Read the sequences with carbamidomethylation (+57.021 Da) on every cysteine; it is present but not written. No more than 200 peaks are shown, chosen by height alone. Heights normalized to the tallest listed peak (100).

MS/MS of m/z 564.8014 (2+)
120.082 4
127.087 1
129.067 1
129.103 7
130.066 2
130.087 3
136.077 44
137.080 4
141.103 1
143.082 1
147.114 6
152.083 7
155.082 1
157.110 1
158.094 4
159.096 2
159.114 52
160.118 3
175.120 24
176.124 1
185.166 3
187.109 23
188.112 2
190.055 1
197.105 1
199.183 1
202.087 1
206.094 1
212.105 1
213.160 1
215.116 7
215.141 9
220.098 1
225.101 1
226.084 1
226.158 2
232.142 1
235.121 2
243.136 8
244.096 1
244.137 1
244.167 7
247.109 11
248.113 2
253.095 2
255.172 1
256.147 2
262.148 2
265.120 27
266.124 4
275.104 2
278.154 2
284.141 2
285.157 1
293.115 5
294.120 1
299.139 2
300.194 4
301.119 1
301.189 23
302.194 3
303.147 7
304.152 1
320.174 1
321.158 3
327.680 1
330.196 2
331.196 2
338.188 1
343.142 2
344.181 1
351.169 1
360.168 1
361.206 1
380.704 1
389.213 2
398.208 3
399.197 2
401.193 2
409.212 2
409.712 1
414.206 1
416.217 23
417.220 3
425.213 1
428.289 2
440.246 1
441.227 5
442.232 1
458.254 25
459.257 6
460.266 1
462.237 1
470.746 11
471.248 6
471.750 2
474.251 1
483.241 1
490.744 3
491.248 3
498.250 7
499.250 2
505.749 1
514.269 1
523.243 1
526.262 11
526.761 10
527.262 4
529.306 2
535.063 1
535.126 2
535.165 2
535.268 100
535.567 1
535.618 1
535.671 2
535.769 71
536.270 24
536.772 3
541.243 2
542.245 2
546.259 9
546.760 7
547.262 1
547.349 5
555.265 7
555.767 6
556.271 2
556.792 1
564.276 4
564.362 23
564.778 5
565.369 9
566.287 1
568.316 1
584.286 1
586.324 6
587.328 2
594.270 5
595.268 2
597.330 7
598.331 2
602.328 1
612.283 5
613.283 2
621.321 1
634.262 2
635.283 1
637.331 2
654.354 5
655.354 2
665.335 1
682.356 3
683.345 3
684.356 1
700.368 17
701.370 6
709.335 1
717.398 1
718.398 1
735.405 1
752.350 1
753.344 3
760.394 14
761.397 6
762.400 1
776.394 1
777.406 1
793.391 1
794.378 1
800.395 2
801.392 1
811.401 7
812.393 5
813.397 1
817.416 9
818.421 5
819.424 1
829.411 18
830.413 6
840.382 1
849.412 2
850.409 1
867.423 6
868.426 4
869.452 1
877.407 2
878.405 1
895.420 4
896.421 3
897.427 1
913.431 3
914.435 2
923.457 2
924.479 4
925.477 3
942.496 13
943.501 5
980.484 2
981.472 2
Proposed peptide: SVIENGIN(+0.98)GPK (99%)
Elemental formula: C48H81N13O18
Monoisotopic mass: 1127.5823 Da
Precursor mass error: +5.3 ppm
Matched intensity: 26%
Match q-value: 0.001
Protein match: Uncharacterized protein (101744109, A0A8R1WIC9)
Protein positions: 121-131
Organism: Bombyx mori
Observed mass: 1127.588 Da
Residues whose order the peaks leave open: S1-V2
Labelled peaks:
ion	m/z
y1	147.114
y2	244.167
y3	301.189
y4	416.217
y5	529.306
y6	586.324
y7	700.368
y8	829.411
y9	942.496
b2	187.109
b3	300.194
y1-H2O	129.103
y1-NH3	130.087
y2-H2O	226.158
y4-H2O	398.208
y7-NH3	683.345
y8-H2O	811.401
y9-H2O	924.479
b9-H2O	867.423
a2	159.114
int(NGI)	285.157
int(ENG)	301.119
a2 M+1	160.118
b2 M+1	188.112
y3 M+1	302.194
y4 M+1	417.220
y6 M+1	587.328
y7 M+1	701.370
y8 M+1	830.413
b9-H2O M+1	868.426
y9-H2O M+1	925.477
y9 M+1	943.501

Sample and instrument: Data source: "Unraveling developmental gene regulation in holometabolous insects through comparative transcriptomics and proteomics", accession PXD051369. The sample under study is from Bombyx mori. Sample details: material: whole animal; time: egg, freshly laid (white); stage: egg. Peptides were generated by digestion with trypsin. The instrument was Orbitrap Exploris 480, and the fragmentation method was HCD.